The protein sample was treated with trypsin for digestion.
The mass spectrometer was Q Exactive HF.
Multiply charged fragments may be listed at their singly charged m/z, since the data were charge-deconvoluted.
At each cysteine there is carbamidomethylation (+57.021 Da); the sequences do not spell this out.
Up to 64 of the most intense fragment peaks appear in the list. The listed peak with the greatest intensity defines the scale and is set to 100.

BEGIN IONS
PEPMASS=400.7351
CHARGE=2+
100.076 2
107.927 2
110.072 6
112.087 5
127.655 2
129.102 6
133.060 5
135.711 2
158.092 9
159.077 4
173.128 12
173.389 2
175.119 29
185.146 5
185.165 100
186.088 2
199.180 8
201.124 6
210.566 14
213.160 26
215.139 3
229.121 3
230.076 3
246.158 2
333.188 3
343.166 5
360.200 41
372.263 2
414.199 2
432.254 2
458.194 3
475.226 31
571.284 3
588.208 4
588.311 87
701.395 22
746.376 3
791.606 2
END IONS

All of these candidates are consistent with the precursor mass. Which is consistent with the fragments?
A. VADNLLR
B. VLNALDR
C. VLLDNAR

C: VLLDNAR.

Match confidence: 0.99
Identified fragments: Imm-R-17 112.087, y1-17 158.092, y1 175.119, a2 185.165, internal NA 186.088, b2 213.160, internal DN 230.076, y2 246.158, y3 360.200, internal LDNA 414.199, y4 475.226, y5-17 571.284, y5 588.311, y6 701.395